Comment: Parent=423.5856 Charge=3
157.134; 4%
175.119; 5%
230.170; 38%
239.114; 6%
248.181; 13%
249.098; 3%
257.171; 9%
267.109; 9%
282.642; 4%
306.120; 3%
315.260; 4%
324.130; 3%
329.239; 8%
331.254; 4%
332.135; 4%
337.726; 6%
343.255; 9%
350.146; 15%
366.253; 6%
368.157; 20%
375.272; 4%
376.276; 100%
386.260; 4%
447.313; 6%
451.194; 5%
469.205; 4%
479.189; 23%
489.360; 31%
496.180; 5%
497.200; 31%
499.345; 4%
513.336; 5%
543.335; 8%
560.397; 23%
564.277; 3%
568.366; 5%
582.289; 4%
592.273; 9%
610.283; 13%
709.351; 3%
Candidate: ETHEIVALK(tmt)
Match probability: 85%
Close rivals: ETHEIVAIK(tmt), 10%
The I/L forms fit the peaks equally well.
Calculated mass: 1267.7339 Da; Intensity explained: 72%; Cleavages seen: 6 of 8; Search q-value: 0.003
Assigned peaks for the first candidate: 230.170: cleaved tag | 239.114: int TH | 249.098: int HE-H2O | 267.109: int HE | 350.146: b3-H2O | 368.157: b3 | 376.276: y1 | 469.205: a4 | 479.189: b4-H2O | 489.360: y2 | 497.200: b4 | 560.397: y3 | 582.289: a5 | 592.273: b5-H2O | 610.283: b5 | 709.351: b6

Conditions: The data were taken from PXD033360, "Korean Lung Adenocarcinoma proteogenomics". Species sampled: Homo sapiens. Experimental condition: material: lung tissue; clinical group: never-smoker lung adenocarcinoma without EGFR or ALK alteration; extract: tryptic peptides, high-pH reversed-phase fraction, global proteome; fraction: 21. The sample was digested using trypsin. Mass spectrometer Q Exactive, fragmentation HCD.